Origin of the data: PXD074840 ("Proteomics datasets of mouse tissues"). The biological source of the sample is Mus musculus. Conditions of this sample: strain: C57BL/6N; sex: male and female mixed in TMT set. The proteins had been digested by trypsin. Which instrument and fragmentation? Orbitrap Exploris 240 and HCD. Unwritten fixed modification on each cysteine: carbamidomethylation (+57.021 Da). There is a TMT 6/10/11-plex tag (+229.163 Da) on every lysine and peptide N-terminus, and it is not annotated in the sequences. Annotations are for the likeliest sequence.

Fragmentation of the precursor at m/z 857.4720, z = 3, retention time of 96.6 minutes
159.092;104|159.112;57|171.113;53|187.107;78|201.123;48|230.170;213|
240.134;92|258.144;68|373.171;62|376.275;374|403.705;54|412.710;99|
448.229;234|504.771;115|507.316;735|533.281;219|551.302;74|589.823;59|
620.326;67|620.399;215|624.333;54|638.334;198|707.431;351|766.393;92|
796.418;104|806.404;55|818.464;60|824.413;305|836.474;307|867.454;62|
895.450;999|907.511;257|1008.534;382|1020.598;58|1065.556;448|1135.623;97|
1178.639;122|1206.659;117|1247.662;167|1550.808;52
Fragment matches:
  895.450 b6
  507.316 y2
  1065.556 b8
  1008.534 b7
  376.275 y1
  707.431 y4
  836.474 y5
  824.413 b5
  907.511 y6
  620.399 y3
  230.170 intact tag
  638.334 b4
  1247.662 b10-H2O
  1178.639 b9
  1206.659 y9
  159.092 Imm-W
  796.418 a5
  1135.623 y8
  240.134 int GLS-H2O
  187.107 int SV
  551.302 b3
  258.144 int GLS
  620.326 b4-H2O
  867.454 a6
  373.171 int SVAD
  818.464 y5-H2O
  1020.598 y7
  159.112 int SV-CO
  806.404 b5-H2O
  171.113 int IG
  1550.808 b13
  201.123 int LS
Best match: GYTSWAIGLSVADLAESIMK
Match probability: 99%
Modifications: only the fixed ones
Formula: C111[13C]8H190N24[15N]2O34S
Monoisotopic mass: 2569.3868 Da
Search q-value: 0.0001
Organism: Mus musculus